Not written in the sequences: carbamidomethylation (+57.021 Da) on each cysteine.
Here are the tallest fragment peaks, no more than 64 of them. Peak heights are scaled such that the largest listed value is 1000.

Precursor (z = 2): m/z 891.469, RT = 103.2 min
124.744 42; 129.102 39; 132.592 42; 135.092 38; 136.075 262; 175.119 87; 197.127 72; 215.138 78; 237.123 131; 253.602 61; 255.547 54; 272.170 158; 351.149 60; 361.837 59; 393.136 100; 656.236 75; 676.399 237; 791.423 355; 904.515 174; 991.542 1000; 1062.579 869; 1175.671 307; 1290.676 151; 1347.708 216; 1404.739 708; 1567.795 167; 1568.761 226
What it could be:
1. ITYGGDLASIDSSLLTR [99%]
Elemental formula: C77H128N20O28 | Monoisotopic mass: 1780.9207 Da | Share of listed intensity explained: 81% | Bonds covered: 11 of 16 | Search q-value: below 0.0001 | Neutral mass: 1780.923 Da | Order not fixed by the main ion series: I1-T2, S12-T16
Assigned peaks:
* 136.075 = Imm-Y
* 175.119 = y1
* 197.127 = b2-H2O
* 215.138 = b2
* 676.399 = y6
* 791.423 = y7
* 904.515 = y8
* 991.542 = y9
* 1062.579 = y10
* 1175.671 = y11
* 1290.676 = y12
* 1347.708 = y13
* 1404.739 = y14
* 1567.795 = y15

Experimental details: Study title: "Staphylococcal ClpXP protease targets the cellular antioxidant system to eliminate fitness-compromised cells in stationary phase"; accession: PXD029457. Species: Staphylococcus aureus. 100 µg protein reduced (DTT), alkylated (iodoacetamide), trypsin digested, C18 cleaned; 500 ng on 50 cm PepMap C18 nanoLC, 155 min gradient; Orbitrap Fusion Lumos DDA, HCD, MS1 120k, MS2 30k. The proteins underwent trypsin digestion. MS/MS acquired on Orbitrap Fusion Lumos.